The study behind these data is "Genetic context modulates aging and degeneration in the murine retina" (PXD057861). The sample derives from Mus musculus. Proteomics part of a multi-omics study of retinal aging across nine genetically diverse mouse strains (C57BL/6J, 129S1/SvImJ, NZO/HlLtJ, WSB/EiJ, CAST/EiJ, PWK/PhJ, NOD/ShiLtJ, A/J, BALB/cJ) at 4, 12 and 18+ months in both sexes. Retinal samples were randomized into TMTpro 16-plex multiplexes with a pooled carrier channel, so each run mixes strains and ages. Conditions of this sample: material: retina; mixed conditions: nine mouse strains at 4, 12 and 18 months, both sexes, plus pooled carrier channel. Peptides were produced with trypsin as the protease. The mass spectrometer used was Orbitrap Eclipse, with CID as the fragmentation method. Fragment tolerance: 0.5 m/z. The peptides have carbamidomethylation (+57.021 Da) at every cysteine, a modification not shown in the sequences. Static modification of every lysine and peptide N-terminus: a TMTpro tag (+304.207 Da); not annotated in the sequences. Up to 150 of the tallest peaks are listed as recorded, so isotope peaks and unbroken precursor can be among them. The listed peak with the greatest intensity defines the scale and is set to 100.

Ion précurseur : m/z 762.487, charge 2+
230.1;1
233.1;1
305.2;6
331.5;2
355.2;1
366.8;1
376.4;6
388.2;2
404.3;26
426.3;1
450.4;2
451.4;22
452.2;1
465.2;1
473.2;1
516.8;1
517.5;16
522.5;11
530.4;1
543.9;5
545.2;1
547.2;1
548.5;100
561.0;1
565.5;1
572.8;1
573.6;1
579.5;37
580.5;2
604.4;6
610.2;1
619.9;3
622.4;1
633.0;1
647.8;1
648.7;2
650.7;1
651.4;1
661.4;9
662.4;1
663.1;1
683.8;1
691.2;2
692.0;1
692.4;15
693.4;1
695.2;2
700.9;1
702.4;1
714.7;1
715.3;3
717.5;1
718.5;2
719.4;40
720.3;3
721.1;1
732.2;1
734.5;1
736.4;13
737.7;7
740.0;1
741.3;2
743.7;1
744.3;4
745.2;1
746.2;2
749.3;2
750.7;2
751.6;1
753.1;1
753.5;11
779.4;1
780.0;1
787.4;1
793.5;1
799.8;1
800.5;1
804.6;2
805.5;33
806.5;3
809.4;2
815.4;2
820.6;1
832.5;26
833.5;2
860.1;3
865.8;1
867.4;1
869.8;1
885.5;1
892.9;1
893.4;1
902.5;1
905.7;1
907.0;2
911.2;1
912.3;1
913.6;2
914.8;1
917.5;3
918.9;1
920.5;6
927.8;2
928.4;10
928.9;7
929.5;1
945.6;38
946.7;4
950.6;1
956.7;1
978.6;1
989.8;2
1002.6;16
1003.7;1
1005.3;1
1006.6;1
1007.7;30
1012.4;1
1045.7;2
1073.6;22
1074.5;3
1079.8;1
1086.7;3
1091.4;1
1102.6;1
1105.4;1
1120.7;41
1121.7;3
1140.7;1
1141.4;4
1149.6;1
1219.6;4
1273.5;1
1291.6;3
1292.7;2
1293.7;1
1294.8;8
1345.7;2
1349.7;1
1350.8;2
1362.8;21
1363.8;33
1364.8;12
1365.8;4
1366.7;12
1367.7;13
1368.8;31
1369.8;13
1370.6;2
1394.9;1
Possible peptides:
* VISDLLGAK: confident, 99%
Modifications: only the fixed ones
Molecular formula: C57[13C]14H124N12[15N]4O19
Calculated mass: 1522.9580 Da
Share of listed intensity explained: 49%
Bond coverage: 8 of 8
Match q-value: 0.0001
Protein: Rod cGMP-specific 3',5'-cyclic phosphodiesterase subunit alpha (Pde6a, P27664)
Neutral mass: 1522.959 Da
What each peak is: 451.4 [y1 +K], 522.5 [y2 +A], 579.5 [y3 +G], 692.4 [y4 +L], 805.5 [y5 +L], 920.5 [y6 +D], 1007.7 [y7 +S], 1120.7 [y8 +I], 404.3 [b1 +V], 517.5 [b2 +I], 604.4 [b3 +S], 719.4 [b4 +D], 832.5 [b5 +L], 945.6 [b6 +L], 1002.6 [b7 +G], 1073.6 [b8 +A], 376.4 [a1], 1045.7 [a8], 753.5 [p-H2O(2+)], 452.2 [y1+i], 580.5 [y3+i], 693.4 [y4+i], 720.3 [b4+i], 806.5 [y5+i], 833.5 [b5+i], 946.7 [b6+i], 1003.7 [b7+i], 1074.5 [b8+i], 1121.7 [y8+i]